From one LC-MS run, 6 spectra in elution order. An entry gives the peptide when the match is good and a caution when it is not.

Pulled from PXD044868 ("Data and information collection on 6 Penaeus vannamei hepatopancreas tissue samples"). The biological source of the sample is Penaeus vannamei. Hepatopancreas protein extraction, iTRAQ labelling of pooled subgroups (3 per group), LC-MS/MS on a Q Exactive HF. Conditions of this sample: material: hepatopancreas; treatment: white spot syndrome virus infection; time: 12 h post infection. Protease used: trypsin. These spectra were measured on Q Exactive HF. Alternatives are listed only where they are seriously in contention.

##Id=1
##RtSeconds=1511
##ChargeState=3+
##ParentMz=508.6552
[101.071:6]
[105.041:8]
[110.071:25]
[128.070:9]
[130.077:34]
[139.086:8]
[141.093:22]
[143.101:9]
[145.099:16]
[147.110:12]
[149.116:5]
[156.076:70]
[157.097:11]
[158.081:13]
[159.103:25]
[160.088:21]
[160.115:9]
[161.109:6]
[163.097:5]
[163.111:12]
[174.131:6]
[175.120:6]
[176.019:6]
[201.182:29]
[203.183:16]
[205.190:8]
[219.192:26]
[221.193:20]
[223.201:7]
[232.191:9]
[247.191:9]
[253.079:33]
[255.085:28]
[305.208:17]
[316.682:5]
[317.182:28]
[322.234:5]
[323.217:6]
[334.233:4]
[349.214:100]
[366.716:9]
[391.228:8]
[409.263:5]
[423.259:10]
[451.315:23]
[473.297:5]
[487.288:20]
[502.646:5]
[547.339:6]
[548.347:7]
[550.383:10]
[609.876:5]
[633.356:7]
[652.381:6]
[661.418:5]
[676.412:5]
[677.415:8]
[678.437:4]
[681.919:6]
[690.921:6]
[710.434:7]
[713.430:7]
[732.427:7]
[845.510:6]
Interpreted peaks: 317.18 is b3++, 451.32 is y1, 487.29 is b6++, 305.21 is cleaved tag, 423.26 is b5++, 550.38 is y2, 366.72 is b4++, 732.43 is b4, 633.36 is b3, 845.51 is b5, 101.07 is imm(Q), 502.65 is prec-NH3+++, 661.42 is y3-NH3, 678.44 is y3
Proposed sequence: (itraq8)-RGDVIQVK(itraq8) via the M+1 peak (confident, 98%)

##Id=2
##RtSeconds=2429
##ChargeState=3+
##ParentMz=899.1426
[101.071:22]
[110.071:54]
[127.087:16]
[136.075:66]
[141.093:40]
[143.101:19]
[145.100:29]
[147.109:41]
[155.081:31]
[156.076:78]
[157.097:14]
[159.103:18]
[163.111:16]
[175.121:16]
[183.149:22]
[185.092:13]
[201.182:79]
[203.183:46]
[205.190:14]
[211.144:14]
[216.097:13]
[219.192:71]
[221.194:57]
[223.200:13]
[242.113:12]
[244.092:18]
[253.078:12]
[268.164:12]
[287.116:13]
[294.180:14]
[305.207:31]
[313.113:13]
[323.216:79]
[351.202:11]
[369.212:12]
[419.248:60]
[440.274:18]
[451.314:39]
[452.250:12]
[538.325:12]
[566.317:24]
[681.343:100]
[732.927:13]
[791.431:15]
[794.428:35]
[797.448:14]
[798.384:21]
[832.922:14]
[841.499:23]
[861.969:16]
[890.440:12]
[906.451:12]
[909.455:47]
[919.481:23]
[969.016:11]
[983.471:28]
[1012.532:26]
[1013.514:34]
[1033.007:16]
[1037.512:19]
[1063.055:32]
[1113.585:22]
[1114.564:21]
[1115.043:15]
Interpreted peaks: 451.31 is y1, 1063.06 is y16++, 1012.53 is y15++, 919.48 is y13++, 1113.59 is y17++, 101.07 is imm(Q), 861.97 is y12++, 797.45 is y11++, 732.93 is y10++, 185.09 is b2-H2O, 242.11 is b3-H2O, 452.25 is b5-H2O, 969.02 is y14++
Proposed sequence: TTGPLTTSVDEEGFSVRPQEIK(itraq8) (fairly confident, 90%)

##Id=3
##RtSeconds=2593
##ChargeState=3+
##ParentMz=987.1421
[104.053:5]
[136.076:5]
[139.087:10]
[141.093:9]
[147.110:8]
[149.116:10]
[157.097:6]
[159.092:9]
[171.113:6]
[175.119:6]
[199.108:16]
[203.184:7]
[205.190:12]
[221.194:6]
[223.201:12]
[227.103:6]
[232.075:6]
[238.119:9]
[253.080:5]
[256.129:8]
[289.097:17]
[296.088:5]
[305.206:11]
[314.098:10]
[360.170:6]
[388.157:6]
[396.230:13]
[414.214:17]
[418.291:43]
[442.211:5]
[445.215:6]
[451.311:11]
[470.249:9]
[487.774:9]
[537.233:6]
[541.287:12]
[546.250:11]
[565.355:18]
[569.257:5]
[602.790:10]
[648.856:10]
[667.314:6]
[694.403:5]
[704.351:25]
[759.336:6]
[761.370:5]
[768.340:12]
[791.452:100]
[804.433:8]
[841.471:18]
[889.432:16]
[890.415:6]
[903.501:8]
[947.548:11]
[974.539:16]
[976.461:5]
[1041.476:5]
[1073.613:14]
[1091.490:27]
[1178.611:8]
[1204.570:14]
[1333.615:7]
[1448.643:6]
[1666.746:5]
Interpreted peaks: 791.45 is y5, 1091.49 is b7, 565.36 is y3, 1204.57 is b8, 396.23 is y5++, 947.55 is y7, 546.25 is b7++, 451.31 is y1, 602.79 is b8++, 1178.61 is y9, 388.16 is int(C(cam)AGV), 104.05 is imm(M), 976.46 is b6, 136.08 is imm(Y), 694.40 is y4
Proposed sequence: (itraq8)-DAYGQHDIDDSM(ox)IC(cam)AGVPEGGK(itraq8) (tentative, 40%)

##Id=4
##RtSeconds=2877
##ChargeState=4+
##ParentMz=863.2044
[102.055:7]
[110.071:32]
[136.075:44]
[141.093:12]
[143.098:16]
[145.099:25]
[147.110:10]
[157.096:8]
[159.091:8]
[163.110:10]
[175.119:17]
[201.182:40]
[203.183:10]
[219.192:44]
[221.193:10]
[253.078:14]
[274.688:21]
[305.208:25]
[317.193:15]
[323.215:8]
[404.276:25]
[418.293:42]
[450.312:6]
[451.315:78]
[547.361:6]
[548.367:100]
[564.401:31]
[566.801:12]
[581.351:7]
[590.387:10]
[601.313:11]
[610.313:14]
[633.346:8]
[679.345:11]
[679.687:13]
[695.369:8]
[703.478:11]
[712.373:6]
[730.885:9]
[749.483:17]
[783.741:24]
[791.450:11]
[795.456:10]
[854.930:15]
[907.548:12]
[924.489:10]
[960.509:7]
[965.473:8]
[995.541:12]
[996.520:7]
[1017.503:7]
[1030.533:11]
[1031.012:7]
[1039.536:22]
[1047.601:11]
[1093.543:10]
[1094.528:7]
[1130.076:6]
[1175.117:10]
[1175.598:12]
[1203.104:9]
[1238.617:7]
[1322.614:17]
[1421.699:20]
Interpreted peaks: 548.37 is y2, 451.32 is y1, 136.08 is imm(Y), 418.29 is b1, 110.07 is imm(H), 305.21 is cleaved tag, 783.74 is b21+++, 274.69 is y2++, 610.31 is b8++, 566.80 is b7++, 995.54 is b6, 679.35 is b18+++, 791.45 is y5, 601.31 is b8-H2O++, 1175.12 is b21++, 795.46 is b4, 924.49 is b5, 730.89 is b11++, 695.37 is b10++, 157.10 is int(GV), 581.35 is b2, 102.06 is imm(E), 712.37 is b19+++
Proposed sequence: (itraq8)-LYVDEAHSIGALGPHGGGVVDYFGADPK(itraq8) (confident, 99%)

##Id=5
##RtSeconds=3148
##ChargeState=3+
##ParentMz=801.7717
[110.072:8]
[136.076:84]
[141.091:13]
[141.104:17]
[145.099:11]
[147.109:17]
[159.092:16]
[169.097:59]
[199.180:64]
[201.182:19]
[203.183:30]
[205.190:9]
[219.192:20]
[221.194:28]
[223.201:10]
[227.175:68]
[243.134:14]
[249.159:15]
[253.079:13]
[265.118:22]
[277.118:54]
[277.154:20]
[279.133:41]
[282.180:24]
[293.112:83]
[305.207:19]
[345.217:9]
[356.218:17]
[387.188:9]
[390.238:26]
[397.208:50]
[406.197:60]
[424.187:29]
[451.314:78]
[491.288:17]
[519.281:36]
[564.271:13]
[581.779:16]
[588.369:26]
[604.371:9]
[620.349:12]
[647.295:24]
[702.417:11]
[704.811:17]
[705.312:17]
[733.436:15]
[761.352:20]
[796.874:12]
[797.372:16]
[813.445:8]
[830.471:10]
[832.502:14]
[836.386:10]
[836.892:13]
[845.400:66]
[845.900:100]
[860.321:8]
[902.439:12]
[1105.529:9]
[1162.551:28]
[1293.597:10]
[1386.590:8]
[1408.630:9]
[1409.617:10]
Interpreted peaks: 136.08 is imm(Y), 451.31 is y1, 159.09 is imm(W), 733.44 is b4, 832.50 is b5, 620.35 is b3
Proposed sequence: (itraq8)-SVELVNDSLYEWNVK(itraq8) (doubtful, 25%); (itraq8)-TRWEQEASRGQTAFK(itraq8) (doubtful, 10%)

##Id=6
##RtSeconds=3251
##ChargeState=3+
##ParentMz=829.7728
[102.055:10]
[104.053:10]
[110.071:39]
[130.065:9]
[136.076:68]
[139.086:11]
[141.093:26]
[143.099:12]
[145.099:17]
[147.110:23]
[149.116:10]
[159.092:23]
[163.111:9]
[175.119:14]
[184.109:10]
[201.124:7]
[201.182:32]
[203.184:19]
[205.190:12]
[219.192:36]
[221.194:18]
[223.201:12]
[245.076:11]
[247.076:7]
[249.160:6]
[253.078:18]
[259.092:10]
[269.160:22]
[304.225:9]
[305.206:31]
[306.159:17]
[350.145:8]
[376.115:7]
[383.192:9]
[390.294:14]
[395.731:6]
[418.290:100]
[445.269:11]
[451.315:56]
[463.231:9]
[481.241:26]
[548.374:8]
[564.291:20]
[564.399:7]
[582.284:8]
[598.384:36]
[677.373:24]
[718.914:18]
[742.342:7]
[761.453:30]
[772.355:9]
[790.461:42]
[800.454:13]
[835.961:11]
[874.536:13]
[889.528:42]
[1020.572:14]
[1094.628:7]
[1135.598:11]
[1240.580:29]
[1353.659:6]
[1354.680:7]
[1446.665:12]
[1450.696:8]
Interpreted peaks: 136.08 is imm(Y), 451.32 is y1, 889.53 is b6, 790.46 is b5, 598.38 is y2, 761.45 is y3, 677.37 is b4, 564.29 is b3, 1020.57 is b7, 874.54 is y4, 1135.60 is b8, 102.06 is imm(E), 104.05 is imm(M), 1450.70 is b11, 376.12 is int(MDE), 1094.63 is y6
Proposed sequence: (itraq8)-SGDILVMDEEGYLYFK(itraq8) (confident, 99%)